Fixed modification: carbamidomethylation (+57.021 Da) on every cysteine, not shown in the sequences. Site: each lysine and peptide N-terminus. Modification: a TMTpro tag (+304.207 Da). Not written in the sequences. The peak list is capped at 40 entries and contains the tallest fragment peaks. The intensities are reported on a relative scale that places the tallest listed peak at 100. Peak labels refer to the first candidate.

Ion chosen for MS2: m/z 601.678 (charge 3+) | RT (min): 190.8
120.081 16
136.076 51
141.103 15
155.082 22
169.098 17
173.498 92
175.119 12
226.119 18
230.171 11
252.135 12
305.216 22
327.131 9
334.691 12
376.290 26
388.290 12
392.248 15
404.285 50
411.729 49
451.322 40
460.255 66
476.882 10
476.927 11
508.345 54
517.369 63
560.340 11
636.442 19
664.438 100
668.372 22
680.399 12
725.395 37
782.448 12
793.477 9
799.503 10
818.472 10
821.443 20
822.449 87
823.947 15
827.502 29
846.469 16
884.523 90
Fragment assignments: 120.081: immonium F | 136.076: immonium Y | 155.082: internal GP | 252.135: internal GPP | 305.216: tag ion | 334.691: y3++ | 376.290: a1 | 404.285: b1 | 411.729: y5++ | 451.322: y1 | 460.255: y6++ | 508.345: y2 | 517.369: b2 | 636.442: a3 | 664.438: b3 | 668.372: y3 | 725.395: y4 | 799.503: a4 | 822.449: y5 | 827.502: b4 | 884.523: b5
Rank 1: VLFYGPPGCGK
Match probability: 0.99
Other possibilities: nothing close
Mods: only the fixed ones | Molecular formula: C72[13C]14H133N15[15N]4O20S | Intensity explained: 73% | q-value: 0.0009 | Source protein: Transitional endoplasmic reticulum ATPase (Vcp, Q01853) | Protein positions: 514-524 | Precursor neutral mass: 1802.012 Da | Order not fixed by the main ion series: none

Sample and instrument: Sampled organism(s): Mus musculus. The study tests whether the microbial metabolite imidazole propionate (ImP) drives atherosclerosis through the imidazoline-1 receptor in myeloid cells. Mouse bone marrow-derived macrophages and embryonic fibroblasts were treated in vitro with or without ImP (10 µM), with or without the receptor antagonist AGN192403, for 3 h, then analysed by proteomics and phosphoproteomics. Cleaved with trypsin. Which instrument and fragmentation? Orbitrap Fusion and HCD.